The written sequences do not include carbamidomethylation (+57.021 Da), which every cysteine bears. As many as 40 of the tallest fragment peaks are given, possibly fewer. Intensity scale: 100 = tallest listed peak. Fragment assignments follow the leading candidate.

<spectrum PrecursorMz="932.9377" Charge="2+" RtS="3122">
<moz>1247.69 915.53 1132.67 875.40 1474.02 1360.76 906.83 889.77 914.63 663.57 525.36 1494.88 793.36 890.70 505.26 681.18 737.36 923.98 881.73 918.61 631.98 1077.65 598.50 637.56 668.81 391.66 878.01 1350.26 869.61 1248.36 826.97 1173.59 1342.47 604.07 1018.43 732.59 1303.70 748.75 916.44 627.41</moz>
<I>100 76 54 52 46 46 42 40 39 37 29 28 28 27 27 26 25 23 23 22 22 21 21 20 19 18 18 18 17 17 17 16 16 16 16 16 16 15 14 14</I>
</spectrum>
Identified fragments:
881.73 → y7+
1132.67 → y9+ +NH
1247.69 → y10+ +D
1360.76 → y11+ +I
681.18 → y11++
1474.02 → y12+ +I
875.40 → y14++ +FE
505.26 → b4+
631.98 → b10++
923.98 → prec-H2O++
Putative peptide: DFEIIDNHDYSYTVK[+6.0201]
Match confidence: confident
Could also be: none close
Chemical formula: C78[13C]6H119N19O29 | Mass error: -0.7 ppm | Explained intensity: 37% | Bonds covered: 7 of 14 | Protein match: Filamin-C (Flnc, Q8VHX6) | Residues: 918-932 | Taxon: Mus musculus | Precursor neutral mass: 1863.861 Da

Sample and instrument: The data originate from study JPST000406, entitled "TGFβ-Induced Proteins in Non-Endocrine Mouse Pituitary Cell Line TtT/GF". Source species: Mus musculus. Sample details: strain: TtT/GF; material: cultured cells; silac mix: vehicle (light) and TGFβ (heavy); fraction: fraction 2. Proteolytic enzyme: trypsin. The data come from LTQ Orbitrap. Fragment masses are of low resolution, good to about 0.5 m/z.